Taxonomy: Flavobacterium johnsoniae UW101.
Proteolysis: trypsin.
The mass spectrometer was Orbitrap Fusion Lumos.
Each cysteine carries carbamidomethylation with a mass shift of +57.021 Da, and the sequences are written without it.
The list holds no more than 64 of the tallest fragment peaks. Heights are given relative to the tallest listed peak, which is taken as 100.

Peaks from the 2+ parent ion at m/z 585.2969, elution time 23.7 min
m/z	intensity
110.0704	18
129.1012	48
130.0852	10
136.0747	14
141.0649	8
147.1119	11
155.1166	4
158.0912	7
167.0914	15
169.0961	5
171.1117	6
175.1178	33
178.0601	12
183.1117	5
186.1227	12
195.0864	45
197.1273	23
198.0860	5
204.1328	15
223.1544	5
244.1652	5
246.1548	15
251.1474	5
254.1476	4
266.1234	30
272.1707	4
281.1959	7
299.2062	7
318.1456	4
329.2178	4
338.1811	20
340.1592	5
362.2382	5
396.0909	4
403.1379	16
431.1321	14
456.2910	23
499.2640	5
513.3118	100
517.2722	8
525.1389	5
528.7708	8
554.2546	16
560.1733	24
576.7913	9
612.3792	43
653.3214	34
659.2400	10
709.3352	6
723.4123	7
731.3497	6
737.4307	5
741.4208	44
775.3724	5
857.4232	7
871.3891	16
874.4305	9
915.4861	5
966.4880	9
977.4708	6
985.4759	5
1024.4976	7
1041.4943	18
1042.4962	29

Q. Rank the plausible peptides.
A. KGLW[Dioxidation]VSEYR
Confidence: very likely

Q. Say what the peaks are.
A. imm. Y (136.0747); y1-17 (158.0912); b2-17 (169.0961); y1 (175.1178); b2 (186.1227); b3-18 (281.1959); b3 (299.2062); y2 (338.1811); b4-18 (499.2640); b4 (517.2722); y4 (554.2546); y5 (653.3214); y6 (871.3891); b8-18 (977.4708); y8 (1041.4943)

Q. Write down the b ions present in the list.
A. b2, b3 and b4.

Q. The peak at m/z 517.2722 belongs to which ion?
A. The ion b4 accounts for m/z 517.2722: the first 4 residues (KGLW), charge 1+.

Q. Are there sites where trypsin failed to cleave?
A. After K1; 1 in total.